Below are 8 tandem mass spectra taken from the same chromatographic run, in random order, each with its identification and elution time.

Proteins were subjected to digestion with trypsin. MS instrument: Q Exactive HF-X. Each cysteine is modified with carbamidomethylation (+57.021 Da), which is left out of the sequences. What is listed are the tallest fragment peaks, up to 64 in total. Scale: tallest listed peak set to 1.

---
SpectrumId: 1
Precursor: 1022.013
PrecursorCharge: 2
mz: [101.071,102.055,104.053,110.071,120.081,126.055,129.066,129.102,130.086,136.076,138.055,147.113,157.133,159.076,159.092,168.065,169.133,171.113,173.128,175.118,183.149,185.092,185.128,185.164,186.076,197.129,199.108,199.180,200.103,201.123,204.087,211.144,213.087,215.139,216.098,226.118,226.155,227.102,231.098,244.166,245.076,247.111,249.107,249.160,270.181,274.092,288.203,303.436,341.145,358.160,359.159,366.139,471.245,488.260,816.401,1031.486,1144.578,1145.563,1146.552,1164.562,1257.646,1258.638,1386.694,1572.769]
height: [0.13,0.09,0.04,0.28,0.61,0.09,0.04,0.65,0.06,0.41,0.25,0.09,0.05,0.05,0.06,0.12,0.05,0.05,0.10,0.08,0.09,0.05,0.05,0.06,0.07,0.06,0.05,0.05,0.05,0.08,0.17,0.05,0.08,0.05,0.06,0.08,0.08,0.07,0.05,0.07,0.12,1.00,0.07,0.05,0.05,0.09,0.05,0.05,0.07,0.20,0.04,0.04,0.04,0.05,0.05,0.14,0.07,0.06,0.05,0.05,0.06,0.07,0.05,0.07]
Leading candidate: EDLIWELLSQAQEHFGK
Assignment confidence: 99%
Labelled peaks: 101.071 = immonium Q, 102.055 = a1, 110.071 = immonium H, 120.081 = immonium F, 129.102 = y1-H2O, 130.086 = y1-NH3, 147.113 = y1, 159.092 = immonium W, 245.076 = b2, 358.160 = b3, 471.245 = b4, 488.260 = y4, 816.401 = y7, 1031.486 = y9, 1144.578 = y10, 1257.646 = y11, 1386.694 = y12, 1572.769 = y13
Recorded at 68.9 min

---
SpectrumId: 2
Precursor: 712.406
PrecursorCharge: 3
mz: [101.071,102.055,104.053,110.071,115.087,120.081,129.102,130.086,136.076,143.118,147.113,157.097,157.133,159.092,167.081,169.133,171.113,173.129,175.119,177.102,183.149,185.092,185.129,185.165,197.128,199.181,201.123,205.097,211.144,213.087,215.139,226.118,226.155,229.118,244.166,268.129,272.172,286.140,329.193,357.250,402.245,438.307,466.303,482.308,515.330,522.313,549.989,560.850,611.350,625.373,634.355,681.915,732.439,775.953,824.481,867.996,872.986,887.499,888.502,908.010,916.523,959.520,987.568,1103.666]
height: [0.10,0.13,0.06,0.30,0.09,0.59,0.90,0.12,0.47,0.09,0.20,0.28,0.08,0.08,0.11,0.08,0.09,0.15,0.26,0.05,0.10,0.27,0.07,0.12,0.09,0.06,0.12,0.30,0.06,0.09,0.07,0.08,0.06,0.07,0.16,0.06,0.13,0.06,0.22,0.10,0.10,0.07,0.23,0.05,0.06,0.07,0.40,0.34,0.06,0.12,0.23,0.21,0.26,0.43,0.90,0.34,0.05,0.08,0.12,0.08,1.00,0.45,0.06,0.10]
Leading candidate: FGVPSPSTLEPQLRPLLQR
Assignment confidence: 99%
Labelled peaks: 101.071 = immonium Q, 102.055 = immonium E, 120.081 = immonium F, 129.102 = int(GV-CO), 157.097 = int(GV), 167.081 = int(PS-H2O), 169.133 = int(VP-CO), 175.119 = y1, 177.102 = a2, 183.149 = int(PL-CO), 185.092 = int(PS), 197.128 = int(VP), 205.097 = b2, 211.144 = int(PL), 215.139 = int(TL), 226.118 = int(PQ), 268.129 = int(PST-H2O), 286.140 = int(PST), 560.850 = y9²⁺, 611.350 = y16³⁺, 625.373 = y10²⁺, 681.915 = y11²⁺, 732.439 = y12²⁺, 775.953 = y13²⁺, 824.481 = y14²⁺, 867.996 = y15²⁺, 908.010 = b17-H2O²⁺, 916.523 = y16²⁺, 1103.666 = y9-NH3
Recorded at 57.1 min

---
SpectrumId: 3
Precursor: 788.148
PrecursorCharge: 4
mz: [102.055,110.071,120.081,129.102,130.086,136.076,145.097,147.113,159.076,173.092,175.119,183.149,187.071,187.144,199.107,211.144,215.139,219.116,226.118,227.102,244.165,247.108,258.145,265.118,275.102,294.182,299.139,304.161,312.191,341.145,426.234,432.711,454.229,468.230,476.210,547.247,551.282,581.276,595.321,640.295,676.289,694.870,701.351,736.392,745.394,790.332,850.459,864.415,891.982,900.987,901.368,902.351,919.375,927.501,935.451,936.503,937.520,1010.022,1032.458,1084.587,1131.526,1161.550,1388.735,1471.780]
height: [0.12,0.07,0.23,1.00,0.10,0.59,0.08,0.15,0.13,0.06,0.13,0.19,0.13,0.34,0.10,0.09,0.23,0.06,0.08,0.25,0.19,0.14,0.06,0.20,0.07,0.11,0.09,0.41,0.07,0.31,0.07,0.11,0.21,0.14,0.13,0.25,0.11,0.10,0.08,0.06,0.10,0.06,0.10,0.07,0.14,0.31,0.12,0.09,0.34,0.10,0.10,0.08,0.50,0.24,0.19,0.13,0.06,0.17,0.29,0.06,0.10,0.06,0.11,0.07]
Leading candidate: TILQMSLDHHIVTPLTAM[Oxidation]VIENEAGDER
Assignment confidence: 99%
Labelled peaks: 102.055 = immonium E, 110.071 = immonium H, 145.097 = int(TA-CO), 173.092 = int(TA), 175.119 = y1, 183.149 = int(PL-CO), 187.144 = a2, 199.107 = int(TP), 211.144 = int(PL), 215.139 = b2, 265.118 = y5-H2O²⁺, 294.182 = int(TPL-H2O), 304.161 = y2, 312.191 = int(TPL), 476.210 = y4, 547.247 = y5, 676.289 = y6, 694.870 = b12²⁺, 736.392 = b13-H2O²⁺, 745.394 = b13²⁺, 790.332 = y7, 850.459 = b15²⁺, 891.982 = b16-H2O²⁺, 900.987 = b16²⁺, 901.368 = y8-H2O, 902.351 = y8-NH3, 919.375 = y8, 927.501 = b17-H2O²⁺, 936.503 = b17²⁺, 1010.022 = b18²⁺, 1032.458 = y9, 1131.526 = y10, 1388.735 = b12, 1471.780 = b13-H2O
Recorded at 55.9 min

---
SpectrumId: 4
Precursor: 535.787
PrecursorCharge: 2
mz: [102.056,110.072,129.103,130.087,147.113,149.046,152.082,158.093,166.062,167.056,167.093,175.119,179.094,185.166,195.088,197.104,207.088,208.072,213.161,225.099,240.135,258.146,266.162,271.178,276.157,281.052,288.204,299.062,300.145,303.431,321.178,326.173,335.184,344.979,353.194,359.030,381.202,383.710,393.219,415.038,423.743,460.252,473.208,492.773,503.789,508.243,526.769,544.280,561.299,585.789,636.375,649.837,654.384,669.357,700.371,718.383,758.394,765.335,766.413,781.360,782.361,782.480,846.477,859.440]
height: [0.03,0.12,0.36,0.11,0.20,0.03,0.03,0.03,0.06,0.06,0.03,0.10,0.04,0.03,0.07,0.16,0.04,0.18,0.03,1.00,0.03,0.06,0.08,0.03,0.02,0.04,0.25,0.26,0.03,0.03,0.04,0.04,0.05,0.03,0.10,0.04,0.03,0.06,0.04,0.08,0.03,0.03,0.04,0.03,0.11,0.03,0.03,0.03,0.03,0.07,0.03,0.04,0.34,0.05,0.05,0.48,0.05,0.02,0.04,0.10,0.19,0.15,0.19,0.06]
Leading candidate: SHKPLDM[Oxidation]VK
Assignment confidence: 99%
Labelled peaks: 110.072 = immonium H, 129.103 = y1-H2O, 130.087 = y1-NH3, 147.113 = y1, 197.104 = a2, 207.088 = b2-H2O, 225.099 = b2, 266.162 = int(HK), 326.173 = int(PLD), 335.184 = b3-H2O, 353.194 = b3, 393.219 = y3, 423.743 = y7²⁺, 473.208 = int(PLDM[Oxidation]), 503.789 = p-CH4SO²⁺, 508.243 = y4, 654.384 = y6-CH4SO, 700.371 = y6-H2O, 718.383 = y6, 782.480 = y7-CH4SO, 846.477 = y7
Recorded at 13.1 min

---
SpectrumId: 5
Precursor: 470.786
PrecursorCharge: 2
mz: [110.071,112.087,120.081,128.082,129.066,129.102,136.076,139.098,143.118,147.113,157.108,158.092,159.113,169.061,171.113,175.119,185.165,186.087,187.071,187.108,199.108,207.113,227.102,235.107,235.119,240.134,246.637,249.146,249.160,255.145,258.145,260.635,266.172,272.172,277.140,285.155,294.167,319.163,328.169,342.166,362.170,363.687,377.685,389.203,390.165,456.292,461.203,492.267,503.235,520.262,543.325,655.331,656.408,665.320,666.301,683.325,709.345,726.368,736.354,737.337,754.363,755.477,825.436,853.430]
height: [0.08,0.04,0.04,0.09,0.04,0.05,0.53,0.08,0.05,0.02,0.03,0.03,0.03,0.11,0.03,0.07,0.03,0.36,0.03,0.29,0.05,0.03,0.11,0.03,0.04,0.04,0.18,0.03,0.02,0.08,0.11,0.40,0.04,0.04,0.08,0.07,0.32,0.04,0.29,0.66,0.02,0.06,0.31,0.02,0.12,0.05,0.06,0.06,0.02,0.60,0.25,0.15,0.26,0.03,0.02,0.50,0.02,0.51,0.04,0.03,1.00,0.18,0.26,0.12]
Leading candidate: GQVLSALPR
Assignment confidence: 90%
Labelled peaks: 112.087 = immonium R-NH3, 157.108 = y1-H2O, 158.092 = a2, 169.061 = b2-NH3, 175.119 = y1, 186.087 = b2, 255.145 = y2-NH3, 272.172 = y2, 285.155 = b3, 456.292 = y4, 543.325 = y5, 656.408 = y6, 755.477 = y7
Recorded at 29.1 min

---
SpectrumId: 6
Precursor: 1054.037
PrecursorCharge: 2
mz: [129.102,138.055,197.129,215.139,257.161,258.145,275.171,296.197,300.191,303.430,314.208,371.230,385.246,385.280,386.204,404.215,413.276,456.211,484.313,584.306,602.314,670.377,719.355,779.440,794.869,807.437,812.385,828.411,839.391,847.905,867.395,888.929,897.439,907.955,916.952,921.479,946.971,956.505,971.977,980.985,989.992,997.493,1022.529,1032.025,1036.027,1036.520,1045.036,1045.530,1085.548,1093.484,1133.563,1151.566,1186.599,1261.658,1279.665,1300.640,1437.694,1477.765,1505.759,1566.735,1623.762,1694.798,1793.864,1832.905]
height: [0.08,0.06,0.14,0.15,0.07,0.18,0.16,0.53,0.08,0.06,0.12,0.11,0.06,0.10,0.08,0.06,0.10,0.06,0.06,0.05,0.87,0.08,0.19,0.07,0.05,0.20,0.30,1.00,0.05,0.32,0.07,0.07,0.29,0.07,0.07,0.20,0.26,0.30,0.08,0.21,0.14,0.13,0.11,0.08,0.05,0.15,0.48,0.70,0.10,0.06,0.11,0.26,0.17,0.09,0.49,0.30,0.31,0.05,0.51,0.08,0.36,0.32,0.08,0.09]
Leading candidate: ITVVAGEHNTEKPEPTEQK
Assignment confidence: 99%
Labelled peaks: 129.102 = y1-H2O, 197.129 = b2-H2O, 215.139 = b2, 257.161 = y2-H2O, 258.145 = y2-NH3, 275.171 = y2, 296.197 = b3-H2O, 300.191 = int(TVV), 314.208 = b3, 371.230 = int(TVVA), 385.280 = a4, 386.204 = y3-H2O, 404.215 = y3, 413.276 = b4, 456.211 = int(PTEQ), 484.313 = b5, 584.306 = y5-H2O, 602.314 = y5, 670.377 = b7, 719.355 = y12²⁺, 779.440 = a8, 807.437 = b8, 812.385 = y14²⁺, 828.411 = y7, 839.391 = y15-NH3²⁺, 847.905 = y15²⁺, 888.929 = y16-NH3²⁺, 897.439 = y16²⁺, 907.955 = b17-H2O²⁺, 916.952 = b17²⁺, 921.479 = b9, 946.971 = y17²⁺, 956.505 = y8, 971.977 = b18-H2O²⁺, 980.985 = b18²⁺, 997.493 = y18²⁺, 1022.529 = b10, 1045.036 = p-H2O²⁺, 1045.530 = p-NH3²⁺, 1085.548 = y9, 1133.563 = b11-H2O, 1151.566 = b11, 1186.599 = y10, 1261.658 = b12-H2O, 1279.665 = b12, 1300.640 = y11, 1437.694 = y12, 1477.765 = a14, 1505.759 = b14, 1566.735 = y13, 1623.762 = y14, 1694.798 = y15, 1793.864 = y16, 1832.905 = b17
Recorded at 16.5 min

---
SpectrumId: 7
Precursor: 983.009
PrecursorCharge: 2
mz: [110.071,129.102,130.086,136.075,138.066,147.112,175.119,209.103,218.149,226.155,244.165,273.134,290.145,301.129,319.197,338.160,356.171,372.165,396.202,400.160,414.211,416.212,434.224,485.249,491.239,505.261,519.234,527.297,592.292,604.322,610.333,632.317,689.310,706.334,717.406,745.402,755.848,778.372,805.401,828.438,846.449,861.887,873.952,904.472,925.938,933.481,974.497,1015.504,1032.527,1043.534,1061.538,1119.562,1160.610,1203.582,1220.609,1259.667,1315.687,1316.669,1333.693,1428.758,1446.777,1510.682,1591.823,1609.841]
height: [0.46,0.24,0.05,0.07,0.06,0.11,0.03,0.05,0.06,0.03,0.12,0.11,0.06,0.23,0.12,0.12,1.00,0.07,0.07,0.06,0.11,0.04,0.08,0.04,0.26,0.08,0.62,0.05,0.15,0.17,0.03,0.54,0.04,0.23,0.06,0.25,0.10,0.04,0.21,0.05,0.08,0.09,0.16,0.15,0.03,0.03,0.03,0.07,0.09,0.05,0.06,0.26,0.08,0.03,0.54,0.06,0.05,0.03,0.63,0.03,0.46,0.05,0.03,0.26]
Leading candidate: FAHYIITSQVVNSADTAK
Assignment confidence: 99%
Labelled peaks: 110.071 = immonium H, 129.102 = y1-H2O, 130.086 = y1-NH3, 136.075 = immonium Y, 147.112 = y1, 209.103 = int(AH), 218.149 = y2, 273.134 = int(HY-CO), 301.129 = int(HY), 319.197 = y3, 338.160 = b3-H2O, 356.171 = b3, 372.165 = int(AHY), 414.211 = int(HYI), 416.212 = y4-H2O, 434.224 = y4, 485.249 = int(AHYI), 491.239 = a4, 505.261 = y5, 519.234 = b4, 527.297 = int(HYII), 592.292 = y6, 604.322 = a5, 632.317 = b5, 689.310 = y7-NH3, 706.334 = y7, 717.406 = a6, 745.402 = b6, 805.401 = y8, 828.438 = b7-H2O, 846.449 = b7, 873.952 = y16²⁺, 904.472 = y9, 933.481 = b8, 974.497 = p-NH3²⁺, 1015.504 = y10-NH3, 1032.527 = y10, 1043.534 = b9-H2O, 1061.538 = b9, 1119.562 = y11, 1160.610 = b10, 1203.582 = y12-NH3, 1220.609 = y12, 1259.667 = b11, 1315.687 = y13-H2O, 1316.669 = y13-NH3, 1333.693 = y13, 1428.758 = y14-H2O, 1446.777 = y14, 1591.823 = y15-H2O, 1609.841 = y15
Recorded at 34.4 min

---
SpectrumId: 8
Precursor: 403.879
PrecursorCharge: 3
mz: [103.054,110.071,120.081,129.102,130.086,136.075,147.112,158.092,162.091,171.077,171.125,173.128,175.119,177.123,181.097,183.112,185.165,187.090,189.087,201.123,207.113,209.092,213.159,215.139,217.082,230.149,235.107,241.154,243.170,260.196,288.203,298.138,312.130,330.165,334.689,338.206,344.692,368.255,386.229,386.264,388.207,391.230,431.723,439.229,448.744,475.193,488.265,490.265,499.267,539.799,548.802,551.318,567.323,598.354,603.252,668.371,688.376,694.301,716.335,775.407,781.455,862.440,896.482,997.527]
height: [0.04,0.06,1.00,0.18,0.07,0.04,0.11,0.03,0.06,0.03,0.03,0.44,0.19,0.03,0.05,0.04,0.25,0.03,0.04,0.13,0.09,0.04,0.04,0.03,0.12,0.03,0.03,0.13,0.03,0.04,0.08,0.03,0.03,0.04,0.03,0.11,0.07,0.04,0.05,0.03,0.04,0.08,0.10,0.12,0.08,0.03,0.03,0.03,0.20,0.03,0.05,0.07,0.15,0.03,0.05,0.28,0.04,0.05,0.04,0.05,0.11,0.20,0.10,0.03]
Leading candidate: FSISSHYQLK
Assignment confidence: 99%
Labelled peaks: 110.071 = immonium H, 120.081 = immonium F, 129.102 = y1-H2O, 130.086 = y1-NH3, 136.075 = immonium Y, 147.112 = y1, 207.113 = a2, 235.107 = b2, 243.170 = y2-NH3, 260.196 = y2, 312.130 = int(SSH), 344.692 = y5²⁺, 388.207 = y6²⁺, 431.723 = y7²⁺, 475.193 = int(SSHY), 488.265 = y8²⁺, 551.318 = y4, 688.376 = y5, 775.407 = y6, 862.440 = y7
Recorded at 27.9 min